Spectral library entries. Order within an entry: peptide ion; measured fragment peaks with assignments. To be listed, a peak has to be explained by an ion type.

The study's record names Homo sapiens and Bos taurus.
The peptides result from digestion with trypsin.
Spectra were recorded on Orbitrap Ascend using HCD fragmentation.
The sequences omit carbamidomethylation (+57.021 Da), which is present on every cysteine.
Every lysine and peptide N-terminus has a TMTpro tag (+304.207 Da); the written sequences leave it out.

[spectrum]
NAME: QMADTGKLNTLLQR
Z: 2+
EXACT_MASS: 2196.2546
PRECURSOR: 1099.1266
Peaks
"175.117","29"(y1) "305.214","26"(cleaved tag) "405.286","9"(a1) "433.270","36"(b1) "564.311","16"(b2) "724.448","37"(y10^2+)
"744.433","14"(y6) "750.368","58"(b4) "851.440","11"(b5) "1090.612","100"(p-NH3^2+) "1346.865","22"(y9) "1447.874","92"(y10)
"1562.916","24"(y11) "1764.974","30"(y13)
Estimated probability: 0.99

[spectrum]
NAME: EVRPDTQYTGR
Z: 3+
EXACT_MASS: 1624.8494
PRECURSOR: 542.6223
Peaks
"158.091","22"(y1-NH3) "175.118","44"(y1) "215.112","9"(y2-NH3) "305.214","12"(cleaved tag) "345.214","23"(b3^2+) "434.255","62"(b1)
"533.320","13"(b2) "536.610","29"(p-H2O^3+) "536.938","13"(p-NH3^3+) "565.810","19"(b7^2+) "596.802","100"(y10^2+) "672.403","14"(b3-NH3)
"697.870","14"(b9^2+) "725.358","71"(y6) "937.436","42"(y8)
Estimated probability: 0.99

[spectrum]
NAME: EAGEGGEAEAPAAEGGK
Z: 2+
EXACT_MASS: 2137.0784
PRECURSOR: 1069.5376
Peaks
"406.254","7"(a1) "434.256","20"(b1) "451.320","7"(y1) "505.291","15"(b2) "508.332","11"(y2) "565.360","42"(y3)
"691.352","23"(b4) "694.400","15"(y4) "748.373","11"(b5) "765.424","14"(y5) "933.519","100"(y7) "1004.562","36"(y8)
"1005.481","27"(b8) "1060.532","35"(p-H2O^2+) "1133.591","12"(y9) "1134.525","53"(b9) "1204.622","15"(y10) "1205.558","74"(b10)
"1373.633","13"(b12) "1444.697","10"(b13) "1447.734","17"(y13) "1573.741","19"(b14)
Estimated probability: 0.99

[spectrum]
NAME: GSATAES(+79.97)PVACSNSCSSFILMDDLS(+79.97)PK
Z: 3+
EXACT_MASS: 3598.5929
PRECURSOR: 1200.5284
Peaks
"120.080","8"(imm F) "305.211","12"(cleaved tag) "451.316","31"(y1) "520.297","12"(b3) "548.367","100"(y2) "617.385","14"(y3-H3PO4)
"621.346","19"(b4) "692.384","20"(b5) "715.361","8"(y3) "730.470","16"(y4-H3PO4) "821.424","14"(b6) "890.441","38"(b7-H3PO4)
"943.470","6"(y5) "960.522","26"(y6-H3PO4) "987.504","11"(b8-H3PO4) "1086.562","25"(b9-H3PO4) "1091.563","20"(y7-H3PO4) "1157.602","18"(b10-H3PO4)
"1184.537","22"(b9) "1204.646","21"(y8-H3PO4) "1255.582","22"(b10)
Estimated probability: 0.99